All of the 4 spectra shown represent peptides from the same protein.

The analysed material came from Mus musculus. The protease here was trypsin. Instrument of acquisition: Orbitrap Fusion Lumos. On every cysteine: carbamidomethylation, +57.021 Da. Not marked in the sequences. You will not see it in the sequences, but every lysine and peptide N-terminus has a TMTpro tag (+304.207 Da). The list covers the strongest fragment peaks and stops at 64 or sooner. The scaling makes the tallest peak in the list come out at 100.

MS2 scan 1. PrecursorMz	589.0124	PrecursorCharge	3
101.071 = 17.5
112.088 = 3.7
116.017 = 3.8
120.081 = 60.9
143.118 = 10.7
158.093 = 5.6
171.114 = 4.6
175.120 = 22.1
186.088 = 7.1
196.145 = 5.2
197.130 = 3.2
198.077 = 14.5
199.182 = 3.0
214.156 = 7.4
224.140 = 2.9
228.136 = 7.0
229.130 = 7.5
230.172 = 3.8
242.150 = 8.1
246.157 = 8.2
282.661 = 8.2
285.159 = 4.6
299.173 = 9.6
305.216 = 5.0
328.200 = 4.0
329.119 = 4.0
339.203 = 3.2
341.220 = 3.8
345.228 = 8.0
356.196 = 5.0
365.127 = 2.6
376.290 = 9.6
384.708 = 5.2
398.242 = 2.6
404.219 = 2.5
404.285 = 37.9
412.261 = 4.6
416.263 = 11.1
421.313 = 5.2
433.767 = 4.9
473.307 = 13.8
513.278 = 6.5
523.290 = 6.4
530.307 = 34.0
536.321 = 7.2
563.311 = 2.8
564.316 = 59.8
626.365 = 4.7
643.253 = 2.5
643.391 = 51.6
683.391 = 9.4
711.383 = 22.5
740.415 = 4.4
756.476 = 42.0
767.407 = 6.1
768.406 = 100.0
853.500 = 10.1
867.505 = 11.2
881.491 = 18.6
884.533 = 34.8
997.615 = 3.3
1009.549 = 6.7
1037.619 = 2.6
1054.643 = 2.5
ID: VCFGIQLLNAVAR
Probability correct: 0.99
Also possible: none
Peak labels:
- y1, 175.120
- y2, 246.157
- y3, 345.228
- y4, 416.263
- y5, 530.307
- y6, 643.391
- y7, 756.476
- y8, 884.533
- y9, 997.615
- y10, 1054.643
- b1, 404.285
- b2, 564.316
- b3, 711.383
- b4, 768.406
- b5, 881.491
- b6, 1009.549
- y1-17, 158.093
- y2-17, 229.130
- y3-17, 328.200
- y5-17, 513.278
- y6-17, 626.365
- y8-17, 867.505
- y10-17, 1037.619
- a1, 376.290
- a2, 536.321
- a3, 683.391
- a4, 740.415
- a5, 853.500
- GI-28 internal, 143.118
- GI internal, 171.114
- NA internal, 186.088
- IQ-28 internal, 214.156
- LN internal, 228.136
- IQ internal, 242.150
- NAV internal, 285.159
- GIQ internal, 299.173
- LLN internal, 341.220
- NAVA internal, 356.196
- CFG internal, 365.127
- LNAV internal, 398.242
- immonium Q, 101.071
- immonium R-17, 112.088
- immonium F, 120.081
- cleaved tag, 305.216

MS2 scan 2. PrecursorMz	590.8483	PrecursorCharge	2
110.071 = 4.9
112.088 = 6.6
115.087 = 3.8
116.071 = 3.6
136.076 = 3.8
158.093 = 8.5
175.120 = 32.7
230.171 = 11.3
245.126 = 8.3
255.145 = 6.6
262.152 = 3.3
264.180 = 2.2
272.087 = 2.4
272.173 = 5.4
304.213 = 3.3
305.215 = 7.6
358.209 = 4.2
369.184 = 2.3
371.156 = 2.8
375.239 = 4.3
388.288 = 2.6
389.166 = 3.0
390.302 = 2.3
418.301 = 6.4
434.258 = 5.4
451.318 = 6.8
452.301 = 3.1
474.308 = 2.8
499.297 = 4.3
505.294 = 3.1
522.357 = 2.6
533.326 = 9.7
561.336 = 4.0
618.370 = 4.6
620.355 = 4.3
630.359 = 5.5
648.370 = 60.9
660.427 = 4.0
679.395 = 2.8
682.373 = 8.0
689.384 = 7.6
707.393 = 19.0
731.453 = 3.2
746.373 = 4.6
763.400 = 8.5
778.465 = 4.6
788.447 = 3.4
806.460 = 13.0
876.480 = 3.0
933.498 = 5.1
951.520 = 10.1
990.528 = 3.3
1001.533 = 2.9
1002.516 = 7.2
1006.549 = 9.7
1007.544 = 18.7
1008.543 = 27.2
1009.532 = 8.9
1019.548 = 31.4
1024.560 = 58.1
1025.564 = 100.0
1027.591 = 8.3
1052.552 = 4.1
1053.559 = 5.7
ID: IDSSVLSR
Probability correct: 0.99
Also possible: none
Peak labels:
- y1, 175.120
- y2, 262.152
- y3, 375.239
- y4, 474.308
- y5, 561.336
- y6, 648.370
- y7, 763.400
- b1, 418.301
- b2, 533.326
- b3, 620.355
- b4, 707.393
- b5, 806.460
- y1-17, 158.093
- y2-17, 245.126
- y3-17, 358.209
- y6-18, 630.359
- y7-17, 746.373
- b4-18, 689.384
- b5-18, 788.447
- a1, 390.302
- a4, 679.395
- a5, 778.465
- DSSV internal, 389.166
- immonium R-17, 112.088
- cleaved tag, 305.215

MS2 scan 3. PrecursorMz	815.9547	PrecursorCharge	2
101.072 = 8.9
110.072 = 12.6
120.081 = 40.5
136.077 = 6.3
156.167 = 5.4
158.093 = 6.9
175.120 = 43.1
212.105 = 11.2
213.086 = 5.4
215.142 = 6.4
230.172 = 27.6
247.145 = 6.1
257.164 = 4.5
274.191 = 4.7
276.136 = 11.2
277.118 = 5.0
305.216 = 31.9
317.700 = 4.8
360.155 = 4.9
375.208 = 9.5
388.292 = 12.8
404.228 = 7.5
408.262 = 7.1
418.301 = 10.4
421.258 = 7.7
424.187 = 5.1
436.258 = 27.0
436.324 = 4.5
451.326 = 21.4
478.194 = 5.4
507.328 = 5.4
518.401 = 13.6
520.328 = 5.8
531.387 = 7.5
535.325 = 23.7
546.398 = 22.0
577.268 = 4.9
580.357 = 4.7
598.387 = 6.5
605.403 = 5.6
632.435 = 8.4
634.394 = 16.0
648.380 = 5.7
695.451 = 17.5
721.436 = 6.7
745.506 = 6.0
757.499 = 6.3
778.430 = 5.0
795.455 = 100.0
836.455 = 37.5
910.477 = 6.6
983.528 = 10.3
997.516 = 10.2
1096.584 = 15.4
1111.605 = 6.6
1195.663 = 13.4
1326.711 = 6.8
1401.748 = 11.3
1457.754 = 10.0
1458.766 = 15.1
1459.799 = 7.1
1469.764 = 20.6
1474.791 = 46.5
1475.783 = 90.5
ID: MVVSDFQVFVR
Probability correct: 0.99
Also possible: none
Peak labels:
- y1, 175.120
- y2, 274.191
- y3, 421.258
- y4, 520.328
- y5, 648.380
- y6, 795.455
- y7, 910.477
- y8, 997.516
- y9, 1096.584
- y10, 1195.663
- b1, 436.258
- b2, 535.325
- b3, 634.394
- b4, 721.436
- b5, 836.455
- b6, 983.528
- y1-17, 158.093
- y2-17, 257.164
- y3-17, 404.228
- y6-17, 778.430
- a1, 408.262
- a2, 507.328
- VF internal, 247.145
- FQ internal, 276.136
- FQV internal, 375.208
- SDFQ internal, 478.194
- immonium Q, 101.072
- immonium F, 120.081
- cleaved tag, 305.216

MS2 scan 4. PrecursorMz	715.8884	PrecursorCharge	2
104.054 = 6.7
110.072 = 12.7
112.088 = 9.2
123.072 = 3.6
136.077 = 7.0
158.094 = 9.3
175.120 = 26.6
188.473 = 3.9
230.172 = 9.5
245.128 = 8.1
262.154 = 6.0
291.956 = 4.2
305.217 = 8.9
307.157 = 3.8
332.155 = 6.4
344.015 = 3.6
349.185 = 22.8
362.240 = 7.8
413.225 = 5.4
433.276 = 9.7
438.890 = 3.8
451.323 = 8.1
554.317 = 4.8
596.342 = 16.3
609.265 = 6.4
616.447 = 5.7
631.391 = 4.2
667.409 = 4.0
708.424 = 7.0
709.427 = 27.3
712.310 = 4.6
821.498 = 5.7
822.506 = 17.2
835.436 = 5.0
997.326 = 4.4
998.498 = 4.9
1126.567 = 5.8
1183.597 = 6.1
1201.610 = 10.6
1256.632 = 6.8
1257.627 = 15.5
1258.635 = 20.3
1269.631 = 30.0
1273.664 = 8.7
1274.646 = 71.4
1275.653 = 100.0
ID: GAYLLMESSR
Probability correct: 0.99
Also possible: none
Peak labels:
- y1, 175.120
- y2, 262.154
- y3, 349.185
- y5, 609.265
- y7, 835.436
- y8, 998.498
- b1, 362.240
- b2, 433.276
- b3, 596.342
- b4, 709.427
- b5, 822.506
- b9, 1256.632
- y1-17, 158.094
- y2-17, 245.128
- y3-17, 332.155
- immonium M, 104.054
- immonium R-17, 112.088
- immonium Y, 136.077
- cleaved tag, 305.217

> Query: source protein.
Monoglyceride lipase (Mgll, O35678).

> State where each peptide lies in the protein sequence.
MVVSDFQVFVR (88-98), IDSSVLSR (179-186), VCFGIQLLNAVAR (207-219), GAYLLMESSR (246-255).

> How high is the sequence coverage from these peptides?
Of 303 residues, they cover 42 (14%).